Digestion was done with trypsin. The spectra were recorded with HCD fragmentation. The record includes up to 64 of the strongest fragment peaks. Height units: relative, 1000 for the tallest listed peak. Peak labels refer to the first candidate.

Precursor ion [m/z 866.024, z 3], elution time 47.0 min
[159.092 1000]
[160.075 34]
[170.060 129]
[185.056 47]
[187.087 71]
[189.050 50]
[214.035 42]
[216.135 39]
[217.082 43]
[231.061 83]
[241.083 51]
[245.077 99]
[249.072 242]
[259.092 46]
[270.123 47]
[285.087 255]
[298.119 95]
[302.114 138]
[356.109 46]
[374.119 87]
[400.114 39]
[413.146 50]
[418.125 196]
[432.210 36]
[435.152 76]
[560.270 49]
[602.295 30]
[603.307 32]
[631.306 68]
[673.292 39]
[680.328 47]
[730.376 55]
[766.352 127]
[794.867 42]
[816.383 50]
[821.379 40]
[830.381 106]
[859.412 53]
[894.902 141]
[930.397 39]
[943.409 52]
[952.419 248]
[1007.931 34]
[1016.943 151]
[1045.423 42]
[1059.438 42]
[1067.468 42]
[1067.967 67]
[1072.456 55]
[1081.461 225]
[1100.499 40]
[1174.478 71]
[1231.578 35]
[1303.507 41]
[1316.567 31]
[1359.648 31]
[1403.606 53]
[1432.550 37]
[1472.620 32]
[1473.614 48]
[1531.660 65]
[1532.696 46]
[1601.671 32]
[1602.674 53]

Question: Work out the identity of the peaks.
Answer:
m/z 249.07: y2+
m/z 435.15: y3+
m/z 216.14: b2+
m/z 432.21: b4+
m/z 560.27: b6+
m/z 631.31: b7+
m/z 730.38: b8+
m/z 859.41: b9+
m/z 1231.58: b12+
m/z 1359.65: b13+
m/z 680.33: b13++
m/z 766.35: b15++
m/z 794.87: b16++
m/z 830.38: b17++
m/z 894.90: b18++
m/z 952.42: b19++
m/z 1016.94: b20++
m/z 1081.46: b21++
m/z 231.06: y2-H2O+
m/z 1045.42: y19-H2O++
m/z 821.38: b17-H2O++
m/z 943.41: b19-H2O++
m/z 1007.93: b20-H2O++
m/z 1072.46: b21-H2O++
m/z 603.31: a7+
m/z 217.08: SE internal
m/z 241.08: EE-H2O internal
m/z 245.08: ED internal
m/z 259.09: EE internal
m/z 302.11: WD internal
m/z 356.11: EDE-H2O internal
m/z 374.12: EDE internal
m/z 159.09: Imm-W

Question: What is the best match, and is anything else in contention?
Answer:
1) KSSEGAAVESREQGDGAEDEEWDD | very high

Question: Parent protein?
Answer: Arpin (ARPIN, F6W2Q3), residues 188 to 211.